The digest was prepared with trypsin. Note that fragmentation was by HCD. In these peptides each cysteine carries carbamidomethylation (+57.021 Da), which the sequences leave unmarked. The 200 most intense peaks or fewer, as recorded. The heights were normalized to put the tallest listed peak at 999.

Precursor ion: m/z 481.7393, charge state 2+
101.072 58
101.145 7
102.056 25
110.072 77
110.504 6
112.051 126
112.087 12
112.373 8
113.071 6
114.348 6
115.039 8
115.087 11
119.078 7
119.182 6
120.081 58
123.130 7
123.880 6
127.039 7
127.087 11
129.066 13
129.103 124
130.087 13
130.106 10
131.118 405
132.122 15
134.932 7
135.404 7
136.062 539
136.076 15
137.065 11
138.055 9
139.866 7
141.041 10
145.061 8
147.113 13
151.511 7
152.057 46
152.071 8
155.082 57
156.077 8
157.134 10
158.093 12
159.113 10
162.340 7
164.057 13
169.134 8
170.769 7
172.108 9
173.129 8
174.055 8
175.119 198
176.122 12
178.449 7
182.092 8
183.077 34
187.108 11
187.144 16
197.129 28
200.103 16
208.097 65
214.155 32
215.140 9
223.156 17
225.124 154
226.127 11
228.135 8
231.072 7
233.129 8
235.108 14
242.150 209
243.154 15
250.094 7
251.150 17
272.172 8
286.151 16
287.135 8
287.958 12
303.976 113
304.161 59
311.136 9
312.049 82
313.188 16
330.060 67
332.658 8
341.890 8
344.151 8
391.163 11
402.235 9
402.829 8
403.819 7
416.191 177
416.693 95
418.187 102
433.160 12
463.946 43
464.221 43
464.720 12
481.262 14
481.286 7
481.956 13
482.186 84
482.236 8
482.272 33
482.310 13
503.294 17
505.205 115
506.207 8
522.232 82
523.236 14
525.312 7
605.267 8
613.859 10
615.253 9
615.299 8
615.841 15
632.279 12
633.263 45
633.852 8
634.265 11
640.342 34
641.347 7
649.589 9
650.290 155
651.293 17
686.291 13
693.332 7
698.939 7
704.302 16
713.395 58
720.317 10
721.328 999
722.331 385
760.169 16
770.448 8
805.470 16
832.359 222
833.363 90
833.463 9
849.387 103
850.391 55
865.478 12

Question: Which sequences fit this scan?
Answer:
  LQAQW[Dioxidation]ER: 90%

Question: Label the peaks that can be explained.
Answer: 721.328 [y5] | 722.331 [y5 isotope] | 832.359 [y6-NH3] | 242.150 [b2] | 175.119 [y1] | 416.191 [y6-H2O++] | 650.290 [y4] | 225.124 [b2-NH3] | 505.205 [y3-NH3] | 849.387 [y6] | 416.693 [y6-H2O++ isotope] | 833.363 [y6-NH3 isotope] | 522.232 [y3] | 304.161 [y2] | 101.072 [imm Q] | 850.391 [y6 isotope] | 633.263 [y4-NH3] | 214.155 [a2] | 102.056 [imm E] | 651.293 [y4 isotope] | 313.188 [b3] | 704.302 [y5-NH3] | 286.151 [y2-H2O] | 200.103 [int(QA)] | 243.154 [b2 isotope] | 523.236 [y3 isotope] | 632.279 [y4-H2O] | 112.087 [imm R-NH3] | 176.122 [y1 isotope] | 158.093 [y1-NH3] | 634.265 [y4-NH3 isotope] | 226.127 [b2-NH3 isotope] | 172.108 [int(QA-CO)] | 506.207 [y3-NH3 isotope] | 287.135 [y2-NH3]